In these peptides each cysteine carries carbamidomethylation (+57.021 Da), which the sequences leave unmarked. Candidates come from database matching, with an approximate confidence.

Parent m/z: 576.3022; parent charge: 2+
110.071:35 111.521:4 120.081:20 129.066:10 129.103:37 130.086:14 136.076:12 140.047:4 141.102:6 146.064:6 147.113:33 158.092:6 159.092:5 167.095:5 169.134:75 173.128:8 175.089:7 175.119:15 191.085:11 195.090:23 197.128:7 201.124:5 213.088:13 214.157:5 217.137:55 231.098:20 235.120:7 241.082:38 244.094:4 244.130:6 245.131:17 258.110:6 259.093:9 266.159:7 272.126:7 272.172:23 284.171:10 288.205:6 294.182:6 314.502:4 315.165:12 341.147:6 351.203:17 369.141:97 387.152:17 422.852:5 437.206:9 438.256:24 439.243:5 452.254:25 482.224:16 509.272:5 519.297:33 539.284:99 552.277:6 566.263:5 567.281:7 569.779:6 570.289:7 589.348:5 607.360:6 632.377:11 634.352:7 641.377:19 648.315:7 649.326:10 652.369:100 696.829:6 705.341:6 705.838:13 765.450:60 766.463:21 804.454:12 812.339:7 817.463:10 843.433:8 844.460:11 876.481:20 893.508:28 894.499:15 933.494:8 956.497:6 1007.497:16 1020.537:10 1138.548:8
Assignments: 120.081 [Imm-F] | 129.103 [y1-H2O] | 130.086 [y1-NH3] | 147.113 [y1] | 173.128 [internal LS-CO] | 201.124 [internal LS] | 231.098 [a2] | 241.082 [b2-H2O] | 258.110 [internal EQ] | 259.093 [b2] | 294.182 [y2] | 351.203 [y3] | 369.141 [b3-H2O] | 387.152 [b3] | 438.256 [y8-H2O 2+] | 452.254 [y4] | 482.224 [b4-H2O] | 539.284 [y5] | 634.352 [y6-H2O] | 652.369 [y6] | 765.450 [y7] | 876.481 [y8-NH3] | 893.508 [y8]
Candidate: EEQLLSTGFK
Confidence in the match: firm, 99%
Molecular formula: C51H82N12O18 | Theoretical neutral mass: 1150.5870 Da | Mass error: +2.5 ppm | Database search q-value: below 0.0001 | From protein: Titin (Ttn, A2ASS6) | Position in protein: 3281-3290 | Protein's organism: Mus musculus | Order not shown by the fragments: none

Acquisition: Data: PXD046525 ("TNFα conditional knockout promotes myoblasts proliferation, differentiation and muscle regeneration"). The sample derives from Mus musculus. Recorded for this sample: material: primary myoblasts; genotype: floxed control (Tnf flox); time: 2 days differentiation; extract: nuclear protein fraction. Digest: trypsin. Spectra from Orbitrap Exploris 480, fragmentation method HCD.